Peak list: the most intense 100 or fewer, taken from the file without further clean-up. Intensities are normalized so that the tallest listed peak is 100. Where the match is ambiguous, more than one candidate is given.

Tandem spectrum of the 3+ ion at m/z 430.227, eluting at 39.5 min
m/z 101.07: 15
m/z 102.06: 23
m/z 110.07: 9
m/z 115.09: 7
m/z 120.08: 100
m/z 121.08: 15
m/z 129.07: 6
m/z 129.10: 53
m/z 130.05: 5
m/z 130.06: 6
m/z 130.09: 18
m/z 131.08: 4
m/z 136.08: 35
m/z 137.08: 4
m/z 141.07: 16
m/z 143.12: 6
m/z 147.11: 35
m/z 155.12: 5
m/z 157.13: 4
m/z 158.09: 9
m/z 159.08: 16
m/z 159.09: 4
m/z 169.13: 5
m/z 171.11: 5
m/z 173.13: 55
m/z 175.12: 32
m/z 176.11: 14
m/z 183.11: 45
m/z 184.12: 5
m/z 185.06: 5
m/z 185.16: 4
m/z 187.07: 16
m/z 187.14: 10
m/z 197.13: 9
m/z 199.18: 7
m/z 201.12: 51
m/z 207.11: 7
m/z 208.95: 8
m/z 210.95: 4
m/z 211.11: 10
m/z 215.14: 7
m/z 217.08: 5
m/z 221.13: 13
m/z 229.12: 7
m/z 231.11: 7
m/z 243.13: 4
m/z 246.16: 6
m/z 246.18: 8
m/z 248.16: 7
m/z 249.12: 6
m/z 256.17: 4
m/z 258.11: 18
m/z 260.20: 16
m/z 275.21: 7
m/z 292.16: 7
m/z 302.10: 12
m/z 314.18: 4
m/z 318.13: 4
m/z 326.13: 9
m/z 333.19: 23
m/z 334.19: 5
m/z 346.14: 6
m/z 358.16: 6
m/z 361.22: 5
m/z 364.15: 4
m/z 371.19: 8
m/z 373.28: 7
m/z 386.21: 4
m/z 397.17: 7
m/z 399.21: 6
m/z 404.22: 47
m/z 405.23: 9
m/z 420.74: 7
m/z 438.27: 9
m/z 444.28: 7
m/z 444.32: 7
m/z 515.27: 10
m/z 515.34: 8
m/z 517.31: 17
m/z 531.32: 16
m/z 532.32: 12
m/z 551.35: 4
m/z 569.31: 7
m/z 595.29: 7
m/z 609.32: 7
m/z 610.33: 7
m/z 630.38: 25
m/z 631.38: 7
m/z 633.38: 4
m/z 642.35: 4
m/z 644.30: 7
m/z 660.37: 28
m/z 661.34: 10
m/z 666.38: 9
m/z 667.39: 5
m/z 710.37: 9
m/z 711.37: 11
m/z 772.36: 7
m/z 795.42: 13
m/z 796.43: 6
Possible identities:
1. KWEAEQLASAR	0.99
Mods: none
Elemental formula: C56H89N17O18
Monoisotopic mass: 1287.6571 Da
Explained intensity: 18%
Bonds covered: 8 of 10
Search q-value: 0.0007
Source protein: RNA helicase (l(2)37Cb, Q9VIZ3)
Species: Drosophila melanogaster
Precursor neutral mass: 1287.659 Da
Matched peaks: 404.22: y4, 175.12: y1, 333.19: y3, 102.06: imm. E, 517.31: y5, 101.07: imm. Q, 515.27: b4, 158.09: b2(2+), 405.23: y4 iso1, 644.30: b5, 772.36: b6, 246.16: y2, 334.19: y3 iso1, 386.21: y4-H2O, 159.09: imm. W, 314.18: y6-H2O(2+)

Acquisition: Origin (species): Drosophila melanogaster. Proteins were subjected to digestion with trypsin. Spectra were acquired by HCD fragmentation; the instrument was Q Exactive.